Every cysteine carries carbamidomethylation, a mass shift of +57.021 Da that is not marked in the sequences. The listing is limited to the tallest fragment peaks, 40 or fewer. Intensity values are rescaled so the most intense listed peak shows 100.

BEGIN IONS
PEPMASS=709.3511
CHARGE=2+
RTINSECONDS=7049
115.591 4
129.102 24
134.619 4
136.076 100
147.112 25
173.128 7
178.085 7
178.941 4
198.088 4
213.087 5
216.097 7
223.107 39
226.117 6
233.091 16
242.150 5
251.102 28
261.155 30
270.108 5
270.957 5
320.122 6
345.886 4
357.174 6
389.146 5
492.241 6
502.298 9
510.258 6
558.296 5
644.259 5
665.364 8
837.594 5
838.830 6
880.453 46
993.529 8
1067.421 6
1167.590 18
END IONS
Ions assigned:
147.11 → y(1)
261.16 → y(2)
502.30 → y(5)
665.36 → y(6)
880.45 → y(8)
993.53 → y(9)
1167.59 → y(11)
251.10 → b(2)
129.10 → y(1)-H2O
233.09 → b(2)-H2O
320.12 → b(3)-H2O
223.11 → a(2)
198.09 → int. SQ-H2O
216.10 → int. SQ
242.15 → int. GAI
492.24 → int. ISQY
136.08 → imm. Y
Best candidate: YSSSISQYGAINK [near certain]
Elemental formula: C62H96N16O22
Mass error: -0.6 ppm
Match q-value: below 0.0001
Protein: Expressed protein (TRIADDRAFT_63614, B3RN48)

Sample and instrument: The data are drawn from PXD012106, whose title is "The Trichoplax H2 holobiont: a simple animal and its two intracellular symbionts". The sample comes from Trichoplax sp. H2. Recorded for this sample: material: whole animals. Digest: trypsin. Setup: Q Exactive, HCD.